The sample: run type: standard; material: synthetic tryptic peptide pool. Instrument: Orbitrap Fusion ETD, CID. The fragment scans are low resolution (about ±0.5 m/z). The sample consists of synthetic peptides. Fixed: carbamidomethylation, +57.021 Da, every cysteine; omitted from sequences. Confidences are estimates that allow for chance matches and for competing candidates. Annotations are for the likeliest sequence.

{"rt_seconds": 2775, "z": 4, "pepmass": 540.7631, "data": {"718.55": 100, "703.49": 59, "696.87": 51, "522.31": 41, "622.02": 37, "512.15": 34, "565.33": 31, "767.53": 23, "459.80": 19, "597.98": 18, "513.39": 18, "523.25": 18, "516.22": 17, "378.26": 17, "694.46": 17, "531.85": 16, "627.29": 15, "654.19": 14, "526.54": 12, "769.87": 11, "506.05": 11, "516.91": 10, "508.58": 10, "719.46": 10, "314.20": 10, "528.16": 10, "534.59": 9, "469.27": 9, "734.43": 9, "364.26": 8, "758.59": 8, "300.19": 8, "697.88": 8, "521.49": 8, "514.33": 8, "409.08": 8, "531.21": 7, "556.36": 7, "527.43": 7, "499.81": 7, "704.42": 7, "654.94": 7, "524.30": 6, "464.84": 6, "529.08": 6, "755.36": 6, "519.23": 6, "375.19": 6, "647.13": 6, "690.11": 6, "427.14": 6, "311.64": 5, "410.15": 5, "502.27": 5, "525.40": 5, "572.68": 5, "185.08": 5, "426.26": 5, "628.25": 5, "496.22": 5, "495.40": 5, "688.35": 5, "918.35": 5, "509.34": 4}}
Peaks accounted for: a3 or b6 2+ = 314.20 | y3 = 375.19 | b7 2+ = 378.26 | b8 2+ = 459.80 | y9 2+ = 508.58 | y13 3+ = 512.15 | b9 2+ = 516.22 | b5 = 528.16 | y10 2+ = 565.33 | y11 2+ = 622.02 | b6 = 627.29 | b6 isotope = 628.25 | y12-H2O 2+ = 694.46 | b12-H2O 2+ = 696.87 | y12 2+ = 703.49 | b13 2+ = 734.43 | b7 = 755.36 | y13-H2O 2+ = 758.59 | y13 2+ = 767.53 | b14 2+ = 769.87 | b8 = 918.35
Peptide candidates:
1. GHFDAVQYLLEHGASCLSR: 99%
Theoretical neutral mass: 2159.0218 Da
Mass error: +0.7 ppm
Share of listed intensity explained: 46%
Backbone bonds with an ion: 9 of 18
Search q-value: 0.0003
Order not fixed by the main ion series: G1-A5, E11-G13, S15-C16, L17-R19